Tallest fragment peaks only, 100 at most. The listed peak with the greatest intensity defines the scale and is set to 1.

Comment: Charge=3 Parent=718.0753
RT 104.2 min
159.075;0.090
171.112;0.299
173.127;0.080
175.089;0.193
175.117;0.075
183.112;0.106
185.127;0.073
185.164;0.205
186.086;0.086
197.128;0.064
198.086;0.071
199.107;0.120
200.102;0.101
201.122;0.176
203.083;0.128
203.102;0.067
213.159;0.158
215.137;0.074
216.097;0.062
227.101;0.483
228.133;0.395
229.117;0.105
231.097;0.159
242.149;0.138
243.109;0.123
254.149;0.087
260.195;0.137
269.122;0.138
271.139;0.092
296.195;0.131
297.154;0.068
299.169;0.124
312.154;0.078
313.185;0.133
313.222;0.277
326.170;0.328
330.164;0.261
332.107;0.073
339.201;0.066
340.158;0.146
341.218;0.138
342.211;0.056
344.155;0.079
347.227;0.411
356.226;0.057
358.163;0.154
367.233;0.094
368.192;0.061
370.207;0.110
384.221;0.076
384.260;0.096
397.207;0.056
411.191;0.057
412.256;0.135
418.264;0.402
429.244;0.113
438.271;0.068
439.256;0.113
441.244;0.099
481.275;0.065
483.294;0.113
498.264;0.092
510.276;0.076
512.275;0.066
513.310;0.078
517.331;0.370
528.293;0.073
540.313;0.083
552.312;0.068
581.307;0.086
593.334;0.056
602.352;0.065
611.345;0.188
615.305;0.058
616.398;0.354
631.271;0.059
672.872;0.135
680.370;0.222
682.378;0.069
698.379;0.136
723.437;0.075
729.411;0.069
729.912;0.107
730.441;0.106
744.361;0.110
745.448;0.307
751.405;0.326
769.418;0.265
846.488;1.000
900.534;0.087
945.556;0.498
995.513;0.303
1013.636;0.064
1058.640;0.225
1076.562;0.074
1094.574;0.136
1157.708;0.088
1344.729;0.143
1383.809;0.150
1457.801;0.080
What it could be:
1. AVGIAAGASAPEVLVTEVVASLK | 99%
Modifications: none
From protein: 4-hydroxy-3-methylbut-2-enyl diphosphate reductase (ispH, A0A0K2G964)
Precursor neutral mass: 2151.204 Da
Residues the ladder does not order: A1-V2, P11-E12, L22-K23
Peak labels:
y8 846.488
y9 945.556
internal-PE 227.101
y3 347.227
y4 418.264
b3 228.133
y5 517.331
y6 616.398
internal-PEV 326.170
b10-H2O 751.405
y7 745.448
b12 995.513
b2 171.112
a4 313.222
b10 769.418
internal-VTE 330.164
y10 1058.640
b9-H2O 680.370
internal-VL-CO 185.164
b8 611.345
y4-NH3++ 201.122
internal-TE 231.097
internal-VL 213.159
y13 1383.809
b4 341.218
internal-GIA 242.149
y2 260.195
b9 698.379
b13 1094.574
b5 412.256
internal-GIAA 313.185
internal-PE-CO 199.107
internal-PEVL 439.256
b6 483.294
internal-EV 229.117
internal-AAG 200.102
a5 384.260
internal-AAGA 271.139
internal-AS 159.075
y11 1157.708
b7 540.313
internal-VTE-H2O 312.154
b13-H2O 1076.562
internal-IA 185.127
internal-GAS-H2O 198.086
internal-TE-CO 203.102
internal-GAS 216.097
internal-APEV 397.207
b8-H2O 593.334
Further peaks fit a co-eluting peptide: AMLEDIAILTGGQVISEDLGIKLENVK, charge 4, m/z 718.14; its peaks: b2 203.083, y5 602.352, y6 730.441, b7 744.361, y9 1013.636, y12 1344.729

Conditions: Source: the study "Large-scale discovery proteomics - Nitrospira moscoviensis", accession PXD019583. Source organism: Nitrospira moscoviensis. For digestion, trypsin was used. Instrument = Q Exactive.